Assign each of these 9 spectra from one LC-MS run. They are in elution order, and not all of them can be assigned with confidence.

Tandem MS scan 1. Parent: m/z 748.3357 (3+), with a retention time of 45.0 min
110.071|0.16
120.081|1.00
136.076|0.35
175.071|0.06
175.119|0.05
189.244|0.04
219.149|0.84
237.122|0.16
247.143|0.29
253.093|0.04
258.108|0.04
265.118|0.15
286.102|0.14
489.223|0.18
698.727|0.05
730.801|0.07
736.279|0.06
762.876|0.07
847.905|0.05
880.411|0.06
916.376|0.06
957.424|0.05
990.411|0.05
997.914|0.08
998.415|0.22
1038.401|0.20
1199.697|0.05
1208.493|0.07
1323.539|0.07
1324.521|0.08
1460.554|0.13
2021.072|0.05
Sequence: FVYTGNVHDAVGGSTSC[Carbamidomethyl]PGC[Carbamidomethyl]R isolated at M+2
Reliability: strong, 90%
PTMs: carbamidomethylation on C17 and carbamidomethylation on C20
Molecular formula: C93H141N29O32S2
Calculated monoisotopic mass: 2239.9739 Da
Peaks accounted for: 110.071 is imm. H | 120.081 is imm. F | 136.076 is imm. Y | 175.119 is y1 | 219.149 is a2 | 237.122 is internal-YT-CO | 247.143 is b2 | 253.093 is internal-HD | 265.118 is internal-YT | 489.223 is y4 | 730.801 is y14²⁺ | 736.279 is y6 | 997.914 is y19²⁺ | 998.415 is y19²⁺ isotope | 1038.401 is y10 | 1208.493 is y12 | 1323.539 is y13

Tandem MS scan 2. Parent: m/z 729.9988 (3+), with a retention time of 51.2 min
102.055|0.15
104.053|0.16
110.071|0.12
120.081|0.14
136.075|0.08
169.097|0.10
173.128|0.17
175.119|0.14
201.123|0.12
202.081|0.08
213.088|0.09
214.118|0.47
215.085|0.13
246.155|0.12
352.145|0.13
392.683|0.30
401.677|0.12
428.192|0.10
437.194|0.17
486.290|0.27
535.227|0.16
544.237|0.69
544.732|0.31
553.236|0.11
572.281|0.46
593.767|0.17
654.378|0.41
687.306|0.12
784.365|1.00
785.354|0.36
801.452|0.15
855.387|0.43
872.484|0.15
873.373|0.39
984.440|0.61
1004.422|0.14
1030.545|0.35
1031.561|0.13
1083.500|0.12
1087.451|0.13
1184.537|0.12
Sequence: ESHPHDVAMTVEAPN[Deamidated]YYAR
Reliability: very strong, 99%
PTMs: deamidation on N15
Molecular formula: C95H138N26O32S
Calculated monoisotopic mass: 2186.9691 Da
Precursor error: +2.5 ppm
Peaks accounted for: 102.055 is a1 | 104.053 is imm. M | 110.071 is imm. H | 136.075 is imm. Y | 169.097 is internal-AP | 173.128 is internal-TV-CO | 175.119 is y1 | 201.123 is internal-TV | 213.088 is internal-PN[Deamidated] | 246.155 is y2 | 352.145 is b6²⁺ | 392.683 is y6²⁺ | 401.677 is b7²⁺ | 428.192 is b8-H2O²⁺ | 437.194 is b8²⁺ | 544.237 is b10-H2O²⁺ | 553.236 is b10²⁺ | 572.281 is y4 | 593.767 is b11-H2O²⁺ | 687.306 is y5 | 784.365 is y6 | 855.387 is y7 | 873.373 is b8 | 984.440 is y8 | 1004.422 is b9 | 1083.500 is y9 | 1087.451 is b10-H2O | 1184.537 is y10

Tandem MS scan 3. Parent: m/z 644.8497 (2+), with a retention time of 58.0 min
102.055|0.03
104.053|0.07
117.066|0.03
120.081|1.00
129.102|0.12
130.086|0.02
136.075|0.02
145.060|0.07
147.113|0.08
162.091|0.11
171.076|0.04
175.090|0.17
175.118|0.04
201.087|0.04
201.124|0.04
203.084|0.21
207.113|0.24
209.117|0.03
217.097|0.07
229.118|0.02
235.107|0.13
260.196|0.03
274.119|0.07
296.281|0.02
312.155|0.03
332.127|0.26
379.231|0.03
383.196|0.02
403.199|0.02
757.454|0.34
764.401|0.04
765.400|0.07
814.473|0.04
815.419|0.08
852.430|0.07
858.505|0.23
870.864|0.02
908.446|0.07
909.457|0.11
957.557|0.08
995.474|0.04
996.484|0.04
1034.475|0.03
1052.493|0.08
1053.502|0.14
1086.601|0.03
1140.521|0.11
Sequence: MAEVTPTVTALR
Reliability: moderate, 80%
Peaks accounted for: 102.055 is imm. E | 104.053 is imm. M | 175.090 is a2 | 175.118 is y1 | 203.084 is b2 | 332.127 is b3 | 379.231 is y7²⁺ | 757.454 is y7 | 858.505 is y8 | 957.557 is y9 | 1086.601 is y10

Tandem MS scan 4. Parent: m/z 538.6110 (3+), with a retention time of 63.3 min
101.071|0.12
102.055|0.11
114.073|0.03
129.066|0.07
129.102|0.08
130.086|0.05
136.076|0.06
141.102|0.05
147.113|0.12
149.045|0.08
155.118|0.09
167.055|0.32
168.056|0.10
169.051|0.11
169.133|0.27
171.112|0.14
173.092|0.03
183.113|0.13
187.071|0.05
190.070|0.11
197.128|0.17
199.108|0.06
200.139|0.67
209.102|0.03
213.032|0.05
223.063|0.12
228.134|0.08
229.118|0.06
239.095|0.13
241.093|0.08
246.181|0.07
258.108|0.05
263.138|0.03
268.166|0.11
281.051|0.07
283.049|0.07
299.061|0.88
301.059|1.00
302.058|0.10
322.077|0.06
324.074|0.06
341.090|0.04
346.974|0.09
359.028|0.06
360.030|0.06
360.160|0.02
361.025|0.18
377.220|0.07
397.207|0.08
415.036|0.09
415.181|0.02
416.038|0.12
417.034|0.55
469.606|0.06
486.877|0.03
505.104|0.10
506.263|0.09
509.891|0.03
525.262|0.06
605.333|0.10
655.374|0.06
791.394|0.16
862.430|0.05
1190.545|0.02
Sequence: NLPVAEQAGQ[Deamidated]VEMVK
Reliability: strong, 95%
PTMs: deamidation on Q10
Molecular formula: C69H116N18O24S
Calculated monoisotopic mass: 1612.8131 Da
Precursor error: -1.2 ppm
Peaks accounted for: 101.071 is imm. Q | 102.055 is imm. E | 129.102 is y1-H2O | 130.086 is y1-NH3 | 147.113 is y1 | 200.139 is a2 | 228.134 is b2 | 246.181 is y2 | 377.220 is y3 | 506.263 is y4 | 605.333 is y5 | 791.394 is y7 | 862.430 is y8

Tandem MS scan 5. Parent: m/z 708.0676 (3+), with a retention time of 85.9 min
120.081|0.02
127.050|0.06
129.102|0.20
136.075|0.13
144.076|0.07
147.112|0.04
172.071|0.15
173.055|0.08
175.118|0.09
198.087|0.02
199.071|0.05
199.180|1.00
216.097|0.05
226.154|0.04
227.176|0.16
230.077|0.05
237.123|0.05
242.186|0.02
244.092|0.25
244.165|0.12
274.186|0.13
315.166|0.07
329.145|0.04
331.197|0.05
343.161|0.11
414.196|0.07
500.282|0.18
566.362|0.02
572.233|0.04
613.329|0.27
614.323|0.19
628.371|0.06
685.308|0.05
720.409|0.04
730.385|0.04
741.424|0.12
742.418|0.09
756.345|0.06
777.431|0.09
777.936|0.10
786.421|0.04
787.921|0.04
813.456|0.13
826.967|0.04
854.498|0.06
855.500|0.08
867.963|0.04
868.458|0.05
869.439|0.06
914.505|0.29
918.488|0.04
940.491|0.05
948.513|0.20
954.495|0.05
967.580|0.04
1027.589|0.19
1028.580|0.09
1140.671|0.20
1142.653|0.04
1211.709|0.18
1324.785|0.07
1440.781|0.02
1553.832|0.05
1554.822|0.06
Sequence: LIN[Deamidated]GAVNDLALITGQKPEVR
Reliability: strong, 95%
PTMs: deamidation on N3
Molecular formula: C93H160N26O30
Calculated monoisotopic mass: 2121.1794 Da
Precursor error: +0.8 ppm
Peaks accounted for: 173.055 is internal-N[Deamidated]G | 175.118 is y1 | 199.180 is a2 | 226.154 is internal-KP | 227.176 is b2 | 230.077 is internal-ND | 244.092 is internal-N[Deamidated]GA | 274.186 is y2 | 329.145 is internal-VND | 343.161 is internal-NDL | 414.196 is internal-NDLA | 500.282 is y4 | 628.371 is y5 | 720.409 is y13²⁺ | 777.431 is y14²⁺ | 777.936 is y14²⁺ isotope | 813.456 is y7 | 826.967 is y15²⁺ | 914.505 is y8 | 948.513 is y18²⁺ | 1027.589 is y9 | 1140.671 is y10 | 1211.709 is y11 | 1324.785 is y12

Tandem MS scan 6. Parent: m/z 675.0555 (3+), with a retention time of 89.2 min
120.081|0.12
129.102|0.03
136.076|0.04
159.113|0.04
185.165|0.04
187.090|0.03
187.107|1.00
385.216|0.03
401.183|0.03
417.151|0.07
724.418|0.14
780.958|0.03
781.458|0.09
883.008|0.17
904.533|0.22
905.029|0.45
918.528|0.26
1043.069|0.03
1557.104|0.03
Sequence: RAIVTLAPGSRPIDLFGAPA isolated at M+1
Reliability: weak, 60%
Peaks accounted for: 120.081 is imm. F | 187.107 is y2 | 724.418 is b14²⁺ | 780.958 is b15²⁺ | 781.458 is b15²⁺ isotope | 883.008 is b17²⁺ | 918.528 is b18²⁺

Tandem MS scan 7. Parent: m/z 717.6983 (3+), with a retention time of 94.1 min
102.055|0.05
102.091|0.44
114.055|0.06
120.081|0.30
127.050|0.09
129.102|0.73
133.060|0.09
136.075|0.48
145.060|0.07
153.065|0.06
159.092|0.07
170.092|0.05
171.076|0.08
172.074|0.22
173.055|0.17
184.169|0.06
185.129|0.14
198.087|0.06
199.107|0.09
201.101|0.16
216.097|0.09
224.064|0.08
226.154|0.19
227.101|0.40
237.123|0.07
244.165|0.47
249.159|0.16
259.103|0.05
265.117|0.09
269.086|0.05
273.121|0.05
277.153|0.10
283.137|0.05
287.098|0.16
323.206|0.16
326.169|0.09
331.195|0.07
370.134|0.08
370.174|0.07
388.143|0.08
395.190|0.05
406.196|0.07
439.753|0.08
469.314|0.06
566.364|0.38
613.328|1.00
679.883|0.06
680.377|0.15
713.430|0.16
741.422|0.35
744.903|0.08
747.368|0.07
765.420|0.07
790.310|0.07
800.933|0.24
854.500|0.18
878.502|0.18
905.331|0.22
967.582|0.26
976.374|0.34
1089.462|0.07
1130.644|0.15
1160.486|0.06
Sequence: IPAALAGVGAGLAIADDC[Carbamidomethyl]AN[Deamidated]GPR
Reliability: moderate, 80%
Peaks accounted for: 790.310 is y7 | 878.502 is b11 | 905.331 is y8 | 976.374 is y9 | 1089.462 is y10 | 1160.486 is y11

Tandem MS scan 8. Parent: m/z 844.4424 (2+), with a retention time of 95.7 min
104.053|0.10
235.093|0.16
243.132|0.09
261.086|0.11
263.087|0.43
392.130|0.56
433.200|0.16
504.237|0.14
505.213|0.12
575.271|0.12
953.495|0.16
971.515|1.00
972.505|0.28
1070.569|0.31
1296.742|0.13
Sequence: MMEILVPSIVAAN[Deamidated]GNK
Reliability: moderate, 70%
Alternatives: MMEILVPSIVAANGN[Deamidated]K, very weak, 25%
Peaks accounted for, taking the likeliest candidate: 104.053 is imm. M | 235.093 is a2 | 243.132 is internal-EI | 261.086 is internal-ME | 263.087 is b2 | 392.130 is b3 | 433.200 is y4 | 504.237 is y5 | 505.213 is b4 | 575.271 is y6 | 953.495 is y10-H2O | 971.515 is y10 | 1070.569 is y11 | 1296.742 is y13

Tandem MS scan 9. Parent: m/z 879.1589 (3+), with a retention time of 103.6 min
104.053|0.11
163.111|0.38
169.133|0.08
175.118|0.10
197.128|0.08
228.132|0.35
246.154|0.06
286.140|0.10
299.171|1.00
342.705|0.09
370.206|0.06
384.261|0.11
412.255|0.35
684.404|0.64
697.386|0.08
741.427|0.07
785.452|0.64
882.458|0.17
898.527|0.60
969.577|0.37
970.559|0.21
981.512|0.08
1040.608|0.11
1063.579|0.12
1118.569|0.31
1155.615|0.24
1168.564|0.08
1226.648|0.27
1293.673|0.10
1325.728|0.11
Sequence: LNALPVVNAGGGM[Oxidation]VVADAALTPELVAR isolated at M+1
Reliability: strong, 85%
PTMs: oxidation on M13
Molecular formula: C115H196N32O36S
Calculated monoisotopic mass: 2633.4211 Da
Peaks accounted for: 104.053 is imm. M | 169.133 is internal-PV-CO | 175.118 is y1 | 197.128 is internal-PV | 228.132 is b2 | 246.154 is y2 | 286.140 is internal-VAD | 299.171 is b3 | 342.705 is y6²⁺ | 384.261 is a4 | 412.255 is b4 | 684.404 is y6 | 785.452 is y7 | 898.527 is y8 | 969.577 is y9 | 1040.608 is y10 | 1063.579 is b12 | 1155.615 is y11 | 1325.728 is y13

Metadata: The study examines the function of DivIVA-domain proteins of Mycobacterium smegmatis, here the interaction partners of Msm5083 in lipid biogenesis. Anti-FLAG immunoprecipitates from a strain expressing 3XFLAG-tagged Msm5083 and from a control strain carrying the empty 3XFLAG vector, both grown 12 h, were compared in four biological replicates each. Sample conditions: organism: Mycobacterium smegmatis; material: cell lysate immunoprecipitate; treatment: anti-FLAG pull-down; time: 12 h growth. The proteins were cleaved with trypsin. Acquisition: HCD on orbitrap.